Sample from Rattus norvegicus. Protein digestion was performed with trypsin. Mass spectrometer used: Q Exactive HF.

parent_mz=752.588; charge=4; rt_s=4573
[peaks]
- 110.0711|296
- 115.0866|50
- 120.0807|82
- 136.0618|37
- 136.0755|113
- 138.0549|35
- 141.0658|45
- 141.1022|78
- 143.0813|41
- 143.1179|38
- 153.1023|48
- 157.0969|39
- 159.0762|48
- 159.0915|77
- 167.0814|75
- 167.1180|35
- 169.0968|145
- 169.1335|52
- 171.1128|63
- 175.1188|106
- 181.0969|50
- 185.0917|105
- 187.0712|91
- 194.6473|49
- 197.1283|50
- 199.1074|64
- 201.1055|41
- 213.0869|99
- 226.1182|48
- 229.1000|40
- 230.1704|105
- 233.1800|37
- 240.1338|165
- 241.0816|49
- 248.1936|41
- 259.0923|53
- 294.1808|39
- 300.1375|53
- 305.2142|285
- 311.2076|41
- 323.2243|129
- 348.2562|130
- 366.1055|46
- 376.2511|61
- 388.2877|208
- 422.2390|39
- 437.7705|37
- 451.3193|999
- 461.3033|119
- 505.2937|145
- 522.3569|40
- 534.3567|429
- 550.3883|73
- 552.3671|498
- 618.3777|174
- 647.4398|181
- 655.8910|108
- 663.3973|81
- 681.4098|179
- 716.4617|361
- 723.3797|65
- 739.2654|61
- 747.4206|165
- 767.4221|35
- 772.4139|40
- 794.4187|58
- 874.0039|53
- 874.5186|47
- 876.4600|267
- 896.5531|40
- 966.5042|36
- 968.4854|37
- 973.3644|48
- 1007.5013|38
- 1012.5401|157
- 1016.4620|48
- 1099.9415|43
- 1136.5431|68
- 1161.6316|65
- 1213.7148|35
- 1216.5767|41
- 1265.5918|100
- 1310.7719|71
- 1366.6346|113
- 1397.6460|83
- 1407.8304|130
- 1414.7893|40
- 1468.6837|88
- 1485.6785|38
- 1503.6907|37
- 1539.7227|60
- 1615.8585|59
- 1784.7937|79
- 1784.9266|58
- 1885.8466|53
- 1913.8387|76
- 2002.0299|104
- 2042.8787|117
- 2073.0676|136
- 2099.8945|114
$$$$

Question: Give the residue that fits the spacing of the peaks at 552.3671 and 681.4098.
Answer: Gap of 129.0427 observed, consistent with residue mass 129.0426 for glutamate (E).

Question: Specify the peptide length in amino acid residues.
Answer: Peptide length = 20 residues.

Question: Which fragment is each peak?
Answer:
  451.3193 y1
  552.3671 y2
  534.3567 y2-H2O
  110.0711 immonium H
  305.2142 tag ion
  876.4600 b5
  681.4098 y3
  618.3777 b3
  747.4206 b4
  505.2937 b2
  348.2562 a1
  2042.8787 b15-H3PO4
  2099.8945 b16-H3PO4
  1366.6346 b9
  1265.5918 b8
  187.0712 internal EG
  663.3973 y3-H2O
  1784.7937 b13-H3PO4
  1913.8387 b14-H3PO4
  1136.5431 b7
  376.2511 b1
  259.0923 internal EE
  241.0816 internal EE-H2O
  159.0762 internal EG-CO
  1485.6785 b10-H2O
  1007.5013 b6
  1503.6907 b10

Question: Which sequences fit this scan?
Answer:
  (tmtpro)-AELEEMEETHPS(ph)DEEGEETK(tmtpro) - 98%

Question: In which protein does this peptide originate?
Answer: Microtubule-associated protein 1A (Map1a, P34926), residues 655 to 674; the same sequence is also encoded elsewhere (other genes: 2).

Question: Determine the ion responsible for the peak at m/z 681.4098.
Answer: m/z 681.4098, ion y3, the last 3 residues (ETK), charge 1+.